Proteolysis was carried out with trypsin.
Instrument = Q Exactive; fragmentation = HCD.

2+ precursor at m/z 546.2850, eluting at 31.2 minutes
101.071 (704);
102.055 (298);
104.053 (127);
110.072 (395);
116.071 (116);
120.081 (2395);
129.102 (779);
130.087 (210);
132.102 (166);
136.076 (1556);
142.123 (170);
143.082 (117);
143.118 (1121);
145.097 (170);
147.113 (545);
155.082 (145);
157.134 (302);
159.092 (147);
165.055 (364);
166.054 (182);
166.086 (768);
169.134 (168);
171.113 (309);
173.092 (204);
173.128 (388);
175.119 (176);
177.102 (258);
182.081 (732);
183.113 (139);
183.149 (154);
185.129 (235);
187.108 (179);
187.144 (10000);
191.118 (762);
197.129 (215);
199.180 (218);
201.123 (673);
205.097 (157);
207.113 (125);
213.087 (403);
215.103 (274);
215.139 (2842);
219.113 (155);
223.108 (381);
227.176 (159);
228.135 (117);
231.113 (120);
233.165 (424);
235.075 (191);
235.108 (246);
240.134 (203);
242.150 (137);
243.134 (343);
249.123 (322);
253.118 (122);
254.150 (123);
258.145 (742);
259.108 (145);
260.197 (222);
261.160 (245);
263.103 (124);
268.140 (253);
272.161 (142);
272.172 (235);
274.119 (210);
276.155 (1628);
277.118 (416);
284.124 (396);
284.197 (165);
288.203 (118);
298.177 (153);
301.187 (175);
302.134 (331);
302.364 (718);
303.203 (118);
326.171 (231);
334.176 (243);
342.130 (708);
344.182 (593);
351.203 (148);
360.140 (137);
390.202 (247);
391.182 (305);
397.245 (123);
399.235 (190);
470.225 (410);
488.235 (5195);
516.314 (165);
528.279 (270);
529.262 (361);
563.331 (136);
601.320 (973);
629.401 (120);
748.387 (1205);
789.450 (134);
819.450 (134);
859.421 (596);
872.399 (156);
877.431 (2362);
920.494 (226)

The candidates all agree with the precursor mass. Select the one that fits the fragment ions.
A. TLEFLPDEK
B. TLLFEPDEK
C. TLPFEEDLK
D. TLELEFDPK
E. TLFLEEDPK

Pick A, TLEFLPDEK.

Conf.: firm
Peak labels: Imm-E (102.055), Imm-F (120.081), y1-H2O (129.102), y1-NH3 (130.087), y1 (147.113), a2 (187.144), b2-H2O (197.129), int(PD) (213.087), b2 (215.139), int(FL-CO) (233.165), int(LE) (243.134), int(EF-CO) (249.123), y2-H2O (258.145), int(EF-H2O) (259.108), int(FL) (261.160), y2 (276.155), int(EF) (277.118), b3-H2O (326.171), int(PDE) (342.130), b3 (344.182), int(LEF) (390.202), y3 (391.182), y4-H2O (470.225), y4 (488.235), y5 (601.320), y6 (748.387), y7-H2O (859.421), y7 (877.431)